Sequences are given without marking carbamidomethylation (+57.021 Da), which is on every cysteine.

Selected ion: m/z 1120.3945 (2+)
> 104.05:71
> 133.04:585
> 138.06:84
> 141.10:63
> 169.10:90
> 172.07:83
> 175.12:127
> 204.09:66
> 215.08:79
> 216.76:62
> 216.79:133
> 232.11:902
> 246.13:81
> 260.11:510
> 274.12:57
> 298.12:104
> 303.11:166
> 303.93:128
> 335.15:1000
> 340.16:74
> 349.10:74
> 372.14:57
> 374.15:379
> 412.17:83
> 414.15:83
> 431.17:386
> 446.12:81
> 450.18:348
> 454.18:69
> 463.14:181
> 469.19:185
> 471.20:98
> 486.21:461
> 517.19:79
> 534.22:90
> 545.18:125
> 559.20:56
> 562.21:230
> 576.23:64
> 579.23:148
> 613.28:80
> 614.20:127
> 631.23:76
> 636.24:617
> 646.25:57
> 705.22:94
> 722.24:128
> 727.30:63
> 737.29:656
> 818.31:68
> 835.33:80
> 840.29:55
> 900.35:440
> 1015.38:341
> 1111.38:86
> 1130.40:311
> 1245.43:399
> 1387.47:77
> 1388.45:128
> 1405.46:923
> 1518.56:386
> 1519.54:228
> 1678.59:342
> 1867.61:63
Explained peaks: y1 175.12 | y2 335.15 | y3 450.18 | y5 636.24 | y6 737.29 | y7 900.35 | y8 1015.38 | y9 1130.40 | y10 1245.43 | y11 1405.46 | y12 1518.56 | y13 1678.59 | b2 260.11 | b3 374.15 | b4 431.17 | b5 562.21 | b6 722.24 | b7 835.33 | y11-NH3 1388.45 | b4-NH3 414.15 | b5-NH3 545.18 | b6-NH3 705.22 | a1 133.04 | a2 232.11 | a5 534.22 | precursor-H2O^2 1111.38 | internal NG 172.07 | internal CI-CO 246.13 | internal CI 274.12 | internal NGM 303.11 | internal GMC 349.10 | internal NGMC 463.14 | imm. M 104.05
Candidate peptides: {"CVNGMCICDDDYTGEDCR": "99%"}
Modified residues: only the fixed ones | Molecular formula: C84H130N26O36S5 | Calculated monoisotopic mass: 2238.7745 Da | Intensity explained: 77% | Bonds covered: 15 of 17 | Protein match: Tenascin (Tnc, Q80YX1)

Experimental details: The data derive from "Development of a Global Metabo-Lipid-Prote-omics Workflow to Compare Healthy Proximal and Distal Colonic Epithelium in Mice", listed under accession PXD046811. organism=Mus musculus. Recorded for this sample: genotype: wild type; health: healthy. Proteolysis: trypsin. Fragmentation was carried out by HCD, with Q Exactive HF-X as the instrument.